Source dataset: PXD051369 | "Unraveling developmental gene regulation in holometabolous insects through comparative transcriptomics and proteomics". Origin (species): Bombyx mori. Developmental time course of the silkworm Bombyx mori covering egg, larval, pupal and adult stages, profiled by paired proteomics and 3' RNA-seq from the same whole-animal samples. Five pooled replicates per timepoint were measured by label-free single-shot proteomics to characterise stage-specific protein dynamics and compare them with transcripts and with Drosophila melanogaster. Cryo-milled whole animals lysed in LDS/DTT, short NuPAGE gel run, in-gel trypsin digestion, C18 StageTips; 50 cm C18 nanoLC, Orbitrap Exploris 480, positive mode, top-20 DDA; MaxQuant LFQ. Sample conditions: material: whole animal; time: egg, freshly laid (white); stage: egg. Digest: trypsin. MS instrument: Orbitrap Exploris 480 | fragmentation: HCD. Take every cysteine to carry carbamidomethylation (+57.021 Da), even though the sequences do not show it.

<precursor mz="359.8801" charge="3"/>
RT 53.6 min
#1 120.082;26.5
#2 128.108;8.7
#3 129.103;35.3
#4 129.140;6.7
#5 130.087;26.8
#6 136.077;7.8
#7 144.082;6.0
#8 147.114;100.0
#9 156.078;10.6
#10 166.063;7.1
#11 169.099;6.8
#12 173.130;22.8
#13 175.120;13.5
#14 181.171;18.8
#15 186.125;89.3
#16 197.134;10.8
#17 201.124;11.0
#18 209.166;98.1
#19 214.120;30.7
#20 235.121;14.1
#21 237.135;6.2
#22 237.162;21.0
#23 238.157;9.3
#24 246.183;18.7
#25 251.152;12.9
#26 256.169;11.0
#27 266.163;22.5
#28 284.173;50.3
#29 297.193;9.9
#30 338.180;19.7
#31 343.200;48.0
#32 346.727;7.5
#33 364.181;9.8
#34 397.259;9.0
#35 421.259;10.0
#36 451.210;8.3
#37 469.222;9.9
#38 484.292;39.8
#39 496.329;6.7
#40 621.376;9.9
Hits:
- HPFSIVIHK 99%
Modified residues: none
Calculated monoisotopic mass: 1076.6131 Da
Matched intensity: 36%
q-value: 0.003
Residues the ladder does not order: H1-P2, F3-S4
Identified fragments:
y1 147.114
y2 284.173
y1-H2O 129.103
y1-NH3 130.087
imm(F) 120.082
y2-H2O 266.163
b2 235.121
b4 469.222
b3-H2O 364.181
y3 397.259
b4-H2O 451.210
y4 496.329